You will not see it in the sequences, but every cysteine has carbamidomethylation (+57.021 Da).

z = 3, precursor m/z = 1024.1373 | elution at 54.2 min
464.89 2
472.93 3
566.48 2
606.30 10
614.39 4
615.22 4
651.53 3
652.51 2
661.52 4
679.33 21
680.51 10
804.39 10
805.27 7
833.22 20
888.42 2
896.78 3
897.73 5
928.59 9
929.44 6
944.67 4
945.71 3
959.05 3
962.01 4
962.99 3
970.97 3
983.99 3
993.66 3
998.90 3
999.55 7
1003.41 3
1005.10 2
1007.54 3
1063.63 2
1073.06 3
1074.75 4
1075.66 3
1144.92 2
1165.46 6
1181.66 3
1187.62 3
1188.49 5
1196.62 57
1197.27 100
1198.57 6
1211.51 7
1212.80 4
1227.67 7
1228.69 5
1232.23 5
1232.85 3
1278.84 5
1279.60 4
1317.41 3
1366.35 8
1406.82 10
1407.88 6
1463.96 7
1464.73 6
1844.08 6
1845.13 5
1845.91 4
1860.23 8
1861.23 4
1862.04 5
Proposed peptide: GLPGP[+15.9949]P[+15.9949]GAP[+15.9949]GPQGFQGPPGEPGEPGGSGP[+15.9949]M[+15.9949]GPR
Probability: 0.20
Lower-ranked matches: GLP[+15.9949]GPP[+15.9949]GAPGP[+15.9949]QGFQGPPGEPGEPGGSGP[+15.9949]M[+15.9949]GPR - 0.10
Positional isomers that this scan does not fully resolve.
Observed mass: 3069.390 Da
Ions assigned (top candidate): 1196.62 [y25++], 833.22 [y18++], 804.39 [y17++], 1406.82 [b15+], 928.59 [b11-H2O+], 1463.96 [b16+], 1227.67 [y13+], 929.44 [b11-H2O+ iso1], 1844.08 [b20+], 1407.88 [b15+ iso1], 1278.84 [b14+], 1845.13 [b20+ iso1], 1228.69 [y13+ iso1], 1232.23 [y26++], 944.67 [y10+], 661.52 [b8-H2O+], 1074.75 [b12+], 614.39 [y13++], 1317.41 [y28++], 472.93 [y10++], 945.71 [y10+ iso1]

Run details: The analysed material came from Mus musculus. The sample: strain: C57BL/6J; material: soleus muscle; treatment: hypergravity. Proteins were subjected to digestion with trypsin. Tandem mass spectra were obtained on LTQ Orbitrap Elite. The fragment scans are low resolution (about ±0.5 m/z).